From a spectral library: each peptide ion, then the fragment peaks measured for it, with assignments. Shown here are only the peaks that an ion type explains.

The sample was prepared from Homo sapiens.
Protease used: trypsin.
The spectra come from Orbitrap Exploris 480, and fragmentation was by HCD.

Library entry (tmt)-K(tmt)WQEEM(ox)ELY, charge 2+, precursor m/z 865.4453
[136.076,106] <imm Y>|[182.082,123] <y1+>|[230.170,649] <intact tag>|[515.810,342] <b4++>|[559.436,89] <a1+>|[580.330,1000] <b5++>|[587.429,252] <b1+>|[653.848,171] <b6++>
[718.368,302] <b7++>|[833.452,283] <precursor-CH4SO++>|[1159.664,118] <b5+>
Conf.: very high, 99%

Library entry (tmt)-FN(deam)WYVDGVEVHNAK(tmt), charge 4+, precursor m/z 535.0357
[110.071,417] <imm H>|[120.081,228] <imm F>|[136.076,1000] <imm Y>|[159.091,169] <imm W>|[230.170,279] <intact tag>|[252.109,64] <internal-HN>|[272.125,141] <internal-VDG>|[349.710,357] <y4++>
[376.276,276] <y1+>|[399.246,70] <y5++>|[401.165,120] <internal-DGVE>|[447.311,308] <y2+>|[463.766,83] <y6++>|[492.264,658] <b2+>|[541.811,104] <y8++>|[561.356,588] <y3+>
[599.320,161] <y9++>|[650.354,186] <a3+>|[678.344,448] <b3+>|[698.412,348] <y4+>|[797.487,73] <y5+>|[813.411,147] <a4+>|[841.401,254] <b4+>
Conf.: very high, 98%